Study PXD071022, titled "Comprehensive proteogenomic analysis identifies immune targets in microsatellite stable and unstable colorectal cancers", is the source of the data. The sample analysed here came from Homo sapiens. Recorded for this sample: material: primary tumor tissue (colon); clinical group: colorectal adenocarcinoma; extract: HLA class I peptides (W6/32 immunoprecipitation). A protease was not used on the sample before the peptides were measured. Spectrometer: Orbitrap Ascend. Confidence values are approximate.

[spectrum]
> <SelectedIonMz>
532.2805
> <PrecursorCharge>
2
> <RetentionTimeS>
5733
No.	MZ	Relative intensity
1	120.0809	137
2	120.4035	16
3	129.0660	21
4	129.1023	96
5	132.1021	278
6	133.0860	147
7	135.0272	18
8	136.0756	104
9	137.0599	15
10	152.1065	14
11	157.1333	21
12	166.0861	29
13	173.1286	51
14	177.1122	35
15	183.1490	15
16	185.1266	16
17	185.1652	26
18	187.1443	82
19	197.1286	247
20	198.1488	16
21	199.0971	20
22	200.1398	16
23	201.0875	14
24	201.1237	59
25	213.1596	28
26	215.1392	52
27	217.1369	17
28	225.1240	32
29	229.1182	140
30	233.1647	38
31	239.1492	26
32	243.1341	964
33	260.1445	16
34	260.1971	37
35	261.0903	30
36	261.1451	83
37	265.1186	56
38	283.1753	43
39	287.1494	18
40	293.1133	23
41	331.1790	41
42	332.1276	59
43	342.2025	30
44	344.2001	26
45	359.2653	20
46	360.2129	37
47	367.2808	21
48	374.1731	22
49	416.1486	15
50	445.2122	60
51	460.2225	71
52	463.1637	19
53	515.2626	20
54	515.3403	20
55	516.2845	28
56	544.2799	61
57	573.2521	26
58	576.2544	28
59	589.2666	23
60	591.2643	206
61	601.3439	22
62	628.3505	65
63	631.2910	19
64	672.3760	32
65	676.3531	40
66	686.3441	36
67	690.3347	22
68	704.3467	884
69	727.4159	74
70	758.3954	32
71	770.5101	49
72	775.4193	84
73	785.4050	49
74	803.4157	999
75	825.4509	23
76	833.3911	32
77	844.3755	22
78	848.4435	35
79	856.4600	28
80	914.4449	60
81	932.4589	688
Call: KMAEMLVEL
Certainty: 0.99
Precursor mass error: +1.0 ppm; Intensity explained: 70%; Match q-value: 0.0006; Measured neutral mass: 1062.546 Da; Stretches of unproven order: K1-M2
Peaks accounted for: y1 (132.10) | LV-CO internal (185.17) | AE internal (201.09) | VE-CO internal (201.12) | LV internal (213.16) | VE internal (229.12) | y2-H2O (243.13) | b2 (260.14) | EM internal (261.09) | y2 (261.15) | b3 (331.18) | MAE internal (332.13) | y3-H2O (342.20) | MLV internal (344.20) | y3 (360.21) | EML internal (374.17) | AEML internal (445.21) | b4 (460.22) | b5-H2O (573.25) | b5 (591.26) | a6 (676.35) | b6 (704.35) | a7 (775.42) | b7-H2O (785.41) | b7 (803.42) | b8-H2O (914.44) | b8 (932.46)